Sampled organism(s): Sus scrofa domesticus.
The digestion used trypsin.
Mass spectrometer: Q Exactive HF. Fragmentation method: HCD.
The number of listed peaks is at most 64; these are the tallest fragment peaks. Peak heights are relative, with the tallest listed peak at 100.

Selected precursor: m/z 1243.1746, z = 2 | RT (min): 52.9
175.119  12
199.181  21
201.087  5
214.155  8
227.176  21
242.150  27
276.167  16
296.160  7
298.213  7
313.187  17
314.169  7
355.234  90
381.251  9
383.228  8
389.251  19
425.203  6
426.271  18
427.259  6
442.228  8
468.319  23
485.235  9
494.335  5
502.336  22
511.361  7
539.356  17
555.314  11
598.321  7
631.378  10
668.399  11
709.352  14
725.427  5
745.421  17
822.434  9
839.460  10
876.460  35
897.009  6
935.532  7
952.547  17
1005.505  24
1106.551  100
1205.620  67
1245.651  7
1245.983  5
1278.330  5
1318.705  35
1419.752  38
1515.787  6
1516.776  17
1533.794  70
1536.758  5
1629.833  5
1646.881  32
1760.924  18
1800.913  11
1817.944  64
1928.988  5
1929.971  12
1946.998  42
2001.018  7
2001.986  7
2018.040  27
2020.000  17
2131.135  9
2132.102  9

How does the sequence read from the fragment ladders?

At charge 2+, a precursor m/z of 1243.1746 gives a neutral mass of 2484.335 Da.

From the C-terminus, the y series, with water plus one proton (19.018) as its origin:
y1 175.119: +156.101 = R
y2 276.167: +101.048 = T
y3 389.251: +113.084 = L/I
y4 502.336: +113.085 = L/I
y5 631.378: +129.042 = E
y6 745.421: +114.043 = N
y7 876.460: +131.039 = M
y8 1005.505: +129.045 = E
y9 1106.551: +101.046 = T
y10 1205.620: +99.069 = V
y11 1318.705: +113.085 = L/I
y12 1419.752: +101.047 = T
y13 1533.794: +114.042 = N
y14 1646.881: +113.087 = L/I
y15 1760.924: +114.043 = N
y16 1817.944: +57.020 = G
y17 1946.998: +129.054 = E
y18 2018.040: +71.042 = A
Subtract the last y ion from the whole peptide (MH+): 467.30 = residues left unassigned

b ladder as read from the N-terminus, with a proton (1.007) as the base:
b2 227.176: +226.169 = a mass that would fit L/I + L/I
b3 355.234: +128.058 = Q
b4 468.319: +113.085 = L/I
b5 539.356: +71.037 = A
b6 668.399: +129.043 = E
b7 725.427: +57.028 = G
b8 839.460: +114.033 = N
b9 952.547: +113.087 = L/I

Partial sequence: [gap 226.169]QLAEGNLNTLVTEMNELLTR. I and L are not distinguished.

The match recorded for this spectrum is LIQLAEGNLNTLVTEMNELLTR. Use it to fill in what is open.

The gap of 226.169 is LI, calculated 226.168.
The peptide's calculated mass is 2484.326 Da.

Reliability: secure
Interpreted peaks:
- y9, 1106.551
- b3, 355.234
- y13, 1533.794
- y10, 1205.620
- y16, 1817.944
- y17, 1946.998
- y12, 1419.752
- y11, 1318.705
- y7, 876.460
- y14, 1646.881
- y18, 2018.040
- internal IQ, 242.150
- y8, 1005.505
- b4, 468.319
- y4, 502.336
- b2, 227.176
- a2, 199.181
- y3, 389.251
- internal IQLA, 426.271
- y15, 1760.924
- b5, 539.356
- y6, 745.421
- internal QLA, 313.187
- b9, 952.547
- y13-NH3, 1516.776
- y2, 276.167
- y17-NH3, 1929.971
- y1, 175.119
- y16-NH3, 1800.913
- b6, 668.399
- y5, 631.378
- b8, 839.460
- b8-NH3, 822.434
- internal IQ-CO, 214.155
- internal QLAE, 442.228
- internal LAE, 314.169
- a5, 511.361
- internal LAE-H2O, 296.160
- y13-H2O, 1515.787
- internal AE, 201.087
- y17-H2O, 1928.988
- b7, 725.427